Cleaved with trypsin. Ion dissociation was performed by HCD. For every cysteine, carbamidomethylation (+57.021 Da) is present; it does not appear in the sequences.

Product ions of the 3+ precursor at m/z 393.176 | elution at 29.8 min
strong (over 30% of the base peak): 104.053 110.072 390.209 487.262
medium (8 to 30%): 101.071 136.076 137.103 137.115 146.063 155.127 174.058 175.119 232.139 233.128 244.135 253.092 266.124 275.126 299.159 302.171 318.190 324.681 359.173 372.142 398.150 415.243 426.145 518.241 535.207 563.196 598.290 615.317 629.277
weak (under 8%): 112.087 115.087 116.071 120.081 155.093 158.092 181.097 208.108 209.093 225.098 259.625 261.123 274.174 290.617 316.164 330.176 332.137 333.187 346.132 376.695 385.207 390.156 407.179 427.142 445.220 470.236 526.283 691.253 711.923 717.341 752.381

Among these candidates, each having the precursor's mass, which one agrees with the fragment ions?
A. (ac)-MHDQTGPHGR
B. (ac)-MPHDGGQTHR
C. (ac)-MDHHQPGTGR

C
Matched b and y ions stand at 6 for A, 3 for B and 15 for C.

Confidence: 99%
Interpreted peaks: 175.119 -> y_1; 232.139 -> y_2; 333.187 -> y_3; 390.209 -> y_4; 487.262 -> y_5; 244.135 -> y_5 2+; 615.317 -> y_6; 752.381 -> y_7; 376.695 -> y_7 2+; 445.220 -> y_8 2+; 174.058 -> b_1; 426.145 -> b_3; 563.196 -> b_4; 691.253 -> b_5; 346.132 -> b_5 2+; 158.092 -> y_1-NH3; 316.164 -> y_3-NH3; 470.236 -> y_5-NH3; 598.290 -> y_6-NH3; 299.159 -> y_6-H2O 2+; 146.063 -> a_1; 398.150 -> a_3; 535.207 -> a_4; 225.098 -> int(DH-CO); 253.092 -> int(DH); 266.124 -> int(HQ); 275.126 -> int(HH); 101.071 -> immonium Q; 104.053 -> immonium M; 110.072 -> immonium H; 112.087 -> immonium R-NH3